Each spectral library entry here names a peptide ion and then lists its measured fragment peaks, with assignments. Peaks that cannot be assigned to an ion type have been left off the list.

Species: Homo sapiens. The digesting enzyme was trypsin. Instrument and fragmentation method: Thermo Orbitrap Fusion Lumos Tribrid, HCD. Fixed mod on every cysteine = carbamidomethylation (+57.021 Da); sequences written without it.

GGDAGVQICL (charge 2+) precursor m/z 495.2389
84.044 18.0 <immonium Q-NH3>
86.096 100.0 <immonium L/I>
87.055 11.8 <a2>
88.039 7.6 <immonium D>
101.071 11.9 <immonium Q>
115.050 16.5 <b2>
129.065 7.1 <internal AG>
129.102 12.3 <internal GV-CO>
132.101 36.3 <y1>
133.042 63.6 <immonium C(cam)>
157.096 9.0 <internal GV>
173.055 5.0 <internal GD>
214.154 16.1 <internal QI-CO>
228.134 13.4 <internal VQ>
230.077 47.7 <b3>
242.150 8.4 <internal QI>
244.092 6.8 <internal GDA>
273.119 8.5 <a4>
274.121 37.7 <y2-H2O>
285.155 22.6 <internal GVQ>
292.132 70.5 <y2>
301.114 9.9 <b4>
340.124 8.4 <b5-H2O>
358.135 17.9 <b5>
402.181 7.0 <internal QIC>
405.216 6.0 <y3>
429.209 9.2 <a6>
439.192 9.1 <b6-H2O>
457.204 18.3 <b6>
515.265 10.8 <y4-H2O>
567.252 6.8 <b7-H2O>
585.262 9.3 <b7>
Match probability: 99%

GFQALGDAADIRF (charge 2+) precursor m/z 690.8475
101.071 34.1 <immonium Q>
120.080 30.9 <immonium F>
172.109 7.6 <internal QA-CO>
177.102 47.3 <a2>
200.103 15.1 <internal QA>
205.096 15.5 <b2>
242.150 5.6 <internal ALG>
276.134 10.4 <internal FQ>
305.158 8.0 <a3>
322.187 8.9 <y2>
333.156 46.7 <b3>
404.194 28.3 <b4>
435.271 100.0 <y3>
807.394 19.7 <y7>
864.419 58.4 <y8>
977.505 34.6 <y9>
1048.542 21.2 <y10>
Match probability: 99%

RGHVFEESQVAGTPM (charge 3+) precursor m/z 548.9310
101.070 8.2 <immonium Q>
110.071 10.3 <immonium H>
120.080 18.3 <immonium F>
159.076 6.6 <internal GT>
216.097 7.3 <internal SQ>
247.110 100.0 <y2>
277.118 4.9 <internal FE>
351.188 10.8 <b3>
363.687 12.1 <b6^2>
387.168 5.6 <y4-H2O>
422.264 7.2 <a4>
428.209 26.8 <b7^2>
450.258 17.8 <b4>
462.720 14.1 <b8-H2O^2>
471.729 20.9 <b8^2>
526.749 26.0 <b9-H2O^2>
535.754 29.9 <b9^2>
597.324 12.1 <b5>
726.367 10.8 <b6>
855.410 10.9 <b7>
924.433 11.2 <b8-H2O>
942.445 13.9 <b8>
1042.506 5.6 <a9>
1070.504 18.4 <b9>
Match probability: 99%